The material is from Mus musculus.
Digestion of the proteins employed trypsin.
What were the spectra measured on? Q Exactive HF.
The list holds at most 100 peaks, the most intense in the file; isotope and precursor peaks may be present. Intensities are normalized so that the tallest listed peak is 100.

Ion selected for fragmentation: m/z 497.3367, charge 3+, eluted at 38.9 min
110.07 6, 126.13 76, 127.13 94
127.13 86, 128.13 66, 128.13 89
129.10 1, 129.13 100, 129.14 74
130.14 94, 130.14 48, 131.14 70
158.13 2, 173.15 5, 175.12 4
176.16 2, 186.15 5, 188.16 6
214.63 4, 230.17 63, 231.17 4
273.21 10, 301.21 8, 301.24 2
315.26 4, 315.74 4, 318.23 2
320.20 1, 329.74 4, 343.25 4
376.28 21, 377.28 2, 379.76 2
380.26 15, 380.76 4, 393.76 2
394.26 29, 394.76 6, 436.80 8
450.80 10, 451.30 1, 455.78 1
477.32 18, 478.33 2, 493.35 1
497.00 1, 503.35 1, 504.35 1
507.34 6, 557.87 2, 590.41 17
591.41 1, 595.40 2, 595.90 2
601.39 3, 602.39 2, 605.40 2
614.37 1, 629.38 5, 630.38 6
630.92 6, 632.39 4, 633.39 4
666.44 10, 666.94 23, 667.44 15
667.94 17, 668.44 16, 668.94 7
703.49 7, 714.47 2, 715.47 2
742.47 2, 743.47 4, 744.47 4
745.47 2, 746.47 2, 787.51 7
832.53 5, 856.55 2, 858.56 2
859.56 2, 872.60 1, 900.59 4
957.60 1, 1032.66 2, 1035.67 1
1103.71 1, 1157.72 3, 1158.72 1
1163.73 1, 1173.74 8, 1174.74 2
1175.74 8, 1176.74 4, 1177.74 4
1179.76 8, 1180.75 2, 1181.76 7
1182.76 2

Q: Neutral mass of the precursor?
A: 1488.988 Da, i.e. (m/z − 1.00728) × 3.

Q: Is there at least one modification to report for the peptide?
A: Yes, it is modified: a TMT 6/10/11-plex tag on the N-terminus, a TMT 6/10/11-plex tag on K2 and a TMT 6/10/11-plex tag on K7.

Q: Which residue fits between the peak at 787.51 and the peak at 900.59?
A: The step is 113.08; leucine or isoleucine (L/I) has residue mass 113.08 and matches it.

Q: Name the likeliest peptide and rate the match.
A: {"(tmt)-AK(tmt)EILTK(tmt)": "good", "(tmt)-AK(tmt)ELLTK(tmt)": "speculative"}
These differ only by I and L, which have the same mass.

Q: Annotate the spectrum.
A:
126.13  reporter
127.13  reporter
127.13  reporter
128.13  reporter
128.13  reporter
129.13  reporter
129.14  reporter
130.14  reporter
130.14  reporter
131.14  reporter
230.17  whole tag
231.17  whole tag M+1
273.21  a1
301.21  b1
329.74  b2²⁺
376.28  y1
377.28  y1 M+1
394.26  b3²⁺
394.76  b3²⁺ M+1
450.80  b4²⁺
451.30  b4²⁺ M+1
477.32  y2
478.33  y2 M+1
507.34  b5²⁺
557.87  b6²⁺
590.41  y3
591.41  y3 M+1
595.40  y6²⁺
595.90  y6²⁺ M+1
703.49  y4
787.51  b3
832.53  y5
872.60  a4
900.59  b4

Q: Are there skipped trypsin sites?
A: No cut occurred after K2, so the count is 1.

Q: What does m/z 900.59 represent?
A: m/z 900.59 is due to b4, that is, the first 4 residues (AKEI), charge 1+.

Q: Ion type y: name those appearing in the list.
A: y1, y2, y3, y4, y5 and y6.

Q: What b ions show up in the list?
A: b1, b2, b3, b4, b5 and b6.